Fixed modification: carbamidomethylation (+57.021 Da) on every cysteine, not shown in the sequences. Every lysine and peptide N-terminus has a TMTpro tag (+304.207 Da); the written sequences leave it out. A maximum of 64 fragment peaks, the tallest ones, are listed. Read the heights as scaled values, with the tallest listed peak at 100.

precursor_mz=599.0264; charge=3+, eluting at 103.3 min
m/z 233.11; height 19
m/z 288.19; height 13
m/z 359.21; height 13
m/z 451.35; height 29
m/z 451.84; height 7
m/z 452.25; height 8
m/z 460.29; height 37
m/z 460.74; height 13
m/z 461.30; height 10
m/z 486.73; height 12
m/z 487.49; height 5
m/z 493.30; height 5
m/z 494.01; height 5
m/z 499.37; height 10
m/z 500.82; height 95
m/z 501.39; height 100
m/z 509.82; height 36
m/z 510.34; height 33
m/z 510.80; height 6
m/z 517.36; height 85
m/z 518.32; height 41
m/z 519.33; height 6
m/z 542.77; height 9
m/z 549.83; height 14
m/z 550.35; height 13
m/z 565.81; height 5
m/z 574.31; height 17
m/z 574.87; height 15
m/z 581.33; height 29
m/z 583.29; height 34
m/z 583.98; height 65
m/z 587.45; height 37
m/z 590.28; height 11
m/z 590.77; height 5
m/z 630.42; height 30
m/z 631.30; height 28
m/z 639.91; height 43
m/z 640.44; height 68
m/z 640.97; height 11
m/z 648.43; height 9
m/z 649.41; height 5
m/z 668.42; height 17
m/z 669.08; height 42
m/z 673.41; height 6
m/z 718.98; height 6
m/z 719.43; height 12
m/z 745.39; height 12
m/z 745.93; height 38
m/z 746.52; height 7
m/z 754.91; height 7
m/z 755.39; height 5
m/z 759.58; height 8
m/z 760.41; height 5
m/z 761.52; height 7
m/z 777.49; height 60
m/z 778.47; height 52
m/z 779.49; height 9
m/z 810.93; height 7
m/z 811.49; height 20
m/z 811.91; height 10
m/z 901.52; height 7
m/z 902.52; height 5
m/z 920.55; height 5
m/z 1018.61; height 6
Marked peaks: y2 288.19, y3 359.21, y4 460.29, y5 517.36, y6 630.42, y7 777.49, b3 648.43, b4 761.52, b7 1018.61, b7²⁺ 509.82, b8²⁺ 583.29, b9²⁺ 639.91, b10²⁺ 668.42, b11²⁺ 718.98, b13²⁺ 810.93, y5-H2O 499.37, b6-H2O 901.52, b7-H2O²⁺ 500.82, b12-H2O²⁺ 745.39, y11²⁺ or b8-H2O²⁺ 574.31, b6-H2O 13C 902.52
Proposed sequence: LTELGTVFIGTALR (0.99)
Mods: only the fixed ones | Error: -0.1 ppm | Share of listed intensity explained: 39% | Bonds covered: 9 of 13 | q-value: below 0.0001 | Protein: SalK (KY5_7115c, A0A291QKZ4) | Residues: 271-284 | Precursor neutral mass: 1794.057 Da

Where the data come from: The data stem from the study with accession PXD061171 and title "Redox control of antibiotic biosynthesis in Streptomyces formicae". The sample analysed here came from Streptomyces formicae. Protease used: trypsin. Mass spectrometer Orbitrap Eclipse, fragmentation CID. Low-resolution MS/MS; allow 0.5 m/z on fragment masses.